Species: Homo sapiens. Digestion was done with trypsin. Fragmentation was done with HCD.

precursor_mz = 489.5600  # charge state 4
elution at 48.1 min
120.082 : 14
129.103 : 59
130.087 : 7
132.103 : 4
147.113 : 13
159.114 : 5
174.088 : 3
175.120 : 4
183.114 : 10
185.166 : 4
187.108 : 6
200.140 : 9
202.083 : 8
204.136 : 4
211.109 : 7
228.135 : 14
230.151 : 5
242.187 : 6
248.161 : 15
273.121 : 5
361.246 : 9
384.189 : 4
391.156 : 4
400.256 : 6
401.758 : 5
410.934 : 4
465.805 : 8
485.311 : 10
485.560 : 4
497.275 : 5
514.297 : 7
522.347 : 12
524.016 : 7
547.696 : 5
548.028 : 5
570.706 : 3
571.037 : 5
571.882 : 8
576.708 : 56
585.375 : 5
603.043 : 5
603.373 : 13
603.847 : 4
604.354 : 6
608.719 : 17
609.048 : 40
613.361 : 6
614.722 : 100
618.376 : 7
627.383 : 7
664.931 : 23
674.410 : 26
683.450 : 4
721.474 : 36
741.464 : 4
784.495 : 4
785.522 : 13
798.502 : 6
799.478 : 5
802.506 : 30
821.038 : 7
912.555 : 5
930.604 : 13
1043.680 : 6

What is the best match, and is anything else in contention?
  INSAKLVSVLKKALEITK (fairly high, 90%)

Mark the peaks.
- y1+, 147.11
- y2+, 248.16
- y3+, 361.25
- y5+, 603.37
- y6+, 674.41
- y7+, 802.51
- y7++, 401.76
- y8+, 930.60
- y8++, 465.81
- y9+, 1043.68
- y9++, 522.35
- y10++, 571.88
- y12++, 664.93
- y13++, 721.47
- y14++, 785.52
- y14+++, 524.02
- y15++, 821.04
- y15+++, 547.70
- y16+++, 576.71
- y17+++, 614.72
- b2+, 228.14
- b5+, 514.30
- b6+, 627.38
- b9+, 912.56
- y1-H2O+, 129.10
- y1-NH3+, 130.09
- y2-H2O+, 230.15
- y7-H2O+, 784.50
- b2-NH3+, 211.11
- b5-NH3+, 497.28
- a2+, 200.14
- parent-NH3++++, 485.31
- int VS-CO, 159.11
- int NS-CO, 174.09
- int VS, 187.11
- int NS, 202.08
- int KL, 242.19
- int NSA, 273.12
- int SAKL, 400.26
- parent-NH3++++ M+1, 485.56
- y15+++ M+1, 548.03